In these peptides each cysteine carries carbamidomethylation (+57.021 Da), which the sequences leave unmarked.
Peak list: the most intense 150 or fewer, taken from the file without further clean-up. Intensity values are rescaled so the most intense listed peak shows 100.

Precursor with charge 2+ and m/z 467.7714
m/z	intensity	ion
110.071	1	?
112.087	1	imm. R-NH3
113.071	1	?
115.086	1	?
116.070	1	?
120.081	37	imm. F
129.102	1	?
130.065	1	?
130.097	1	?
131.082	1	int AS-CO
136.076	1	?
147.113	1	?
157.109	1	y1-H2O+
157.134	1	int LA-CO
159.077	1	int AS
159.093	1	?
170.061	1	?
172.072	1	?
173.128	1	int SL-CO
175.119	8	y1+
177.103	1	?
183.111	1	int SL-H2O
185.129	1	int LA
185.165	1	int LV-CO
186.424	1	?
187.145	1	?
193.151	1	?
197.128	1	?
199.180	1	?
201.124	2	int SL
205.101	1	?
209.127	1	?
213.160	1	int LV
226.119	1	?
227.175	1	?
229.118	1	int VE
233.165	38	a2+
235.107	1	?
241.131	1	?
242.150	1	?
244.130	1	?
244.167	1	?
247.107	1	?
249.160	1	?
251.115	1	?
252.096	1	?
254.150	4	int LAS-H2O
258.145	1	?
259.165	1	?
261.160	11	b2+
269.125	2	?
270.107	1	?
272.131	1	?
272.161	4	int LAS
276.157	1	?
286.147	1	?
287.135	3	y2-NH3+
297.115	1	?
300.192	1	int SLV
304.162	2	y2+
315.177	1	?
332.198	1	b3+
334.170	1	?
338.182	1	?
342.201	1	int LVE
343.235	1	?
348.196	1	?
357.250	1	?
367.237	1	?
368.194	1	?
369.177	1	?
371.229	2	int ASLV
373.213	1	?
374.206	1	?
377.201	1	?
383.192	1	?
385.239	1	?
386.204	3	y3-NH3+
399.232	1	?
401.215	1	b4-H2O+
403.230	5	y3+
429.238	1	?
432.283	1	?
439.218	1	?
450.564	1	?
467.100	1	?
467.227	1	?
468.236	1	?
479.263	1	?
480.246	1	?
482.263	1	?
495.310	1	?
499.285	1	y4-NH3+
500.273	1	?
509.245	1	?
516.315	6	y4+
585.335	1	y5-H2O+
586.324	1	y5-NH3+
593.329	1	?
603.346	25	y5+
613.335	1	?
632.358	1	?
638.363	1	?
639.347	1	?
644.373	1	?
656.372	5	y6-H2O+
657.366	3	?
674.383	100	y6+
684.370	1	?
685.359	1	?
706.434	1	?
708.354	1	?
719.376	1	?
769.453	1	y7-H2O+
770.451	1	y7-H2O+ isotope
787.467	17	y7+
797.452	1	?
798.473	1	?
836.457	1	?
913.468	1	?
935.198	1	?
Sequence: FLASLVER
Estimated probability: 99%
Calculated monoisotopic mass: 933.5284 Da
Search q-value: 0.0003
Observed mass: 933.528 Da
Residues the ladder does not order: none

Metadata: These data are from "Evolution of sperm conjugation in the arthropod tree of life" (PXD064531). Proteins were cut into peptides with trypsin. MS instrument: Orbitrap Fusion Lumos.